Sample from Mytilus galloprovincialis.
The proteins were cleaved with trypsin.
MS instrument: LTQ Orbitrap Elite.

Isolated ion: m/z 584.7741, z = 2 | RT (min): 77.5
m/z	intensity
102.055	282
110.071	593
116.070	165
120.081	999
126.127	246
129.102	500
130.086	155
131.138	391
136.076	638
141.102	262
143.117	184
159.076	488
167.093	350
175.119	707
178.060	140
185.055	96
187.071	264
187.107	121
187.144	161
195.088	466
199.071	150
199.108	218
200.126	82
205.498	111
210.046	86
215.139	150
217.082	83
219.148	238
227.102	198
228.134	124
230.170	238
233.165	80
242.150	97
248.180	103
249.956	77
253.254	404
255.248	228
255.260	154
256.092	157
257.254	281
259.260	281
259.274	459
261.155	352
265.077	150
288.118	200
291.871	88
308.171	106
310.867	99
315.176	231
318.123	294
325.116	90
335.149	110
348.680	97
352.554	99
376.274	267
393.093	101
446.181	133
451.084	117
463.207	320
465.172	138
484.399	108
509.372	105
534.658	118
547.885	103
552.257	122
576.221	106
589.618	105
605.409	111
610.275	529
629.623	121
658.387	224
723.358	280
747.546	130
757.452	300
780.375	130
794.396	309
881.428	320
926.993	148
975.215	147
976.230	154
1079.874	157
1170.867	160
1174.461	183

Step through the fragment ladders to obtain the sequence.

From precursor m/z 584.7741 and charge 2+, the neutral mass comes to 1167.534 Da.

y ladder from the C-terminus, baseline water + proton = 19.018:
y1 175.119: +156.101 = R
y2 335.149: +160.030 = C(+57.02)
y3 463.207: +128.058 = Q
y4 610.275: +147.068 = F
y5 723.358: +113.083 = L/I
y6 794.396: +71.038 = A
y7 881.428: +87.032 = S
Spacing between the final y ion and MH+: 287.11 = a gap (could be T + W, in either order)

b ions: N-terminus first, starting mass one proton (1.007):
b2 159.076: +158.069 = a gap (could be A + S, or G + T, in either order)
b3 288.118: +129.042 = E

Reading, N- to C-terminus: <158.069>ESALFQC[+57.0215]R (unresolved stretches are given as masses). Each L may be isoleucine.

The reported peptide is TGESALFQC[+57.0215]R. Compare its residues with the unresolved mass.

TG weighs 158.069, for the gap of 158.069.
The whole peptide comes to 1167.534 Da, against 1167.534 measured.

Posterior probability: 99%
Fragment assignments: 120.081 = immonium F, 175.119 = y1, 610.275 = y4, 159.076 = b2, 881.428 = y7, 463.207 = y3, 794.396 = y6, 318.123 = y2-17, 102.055 = immonium E, 723.358 = y5, 288.118 = b3, 335.149 = y2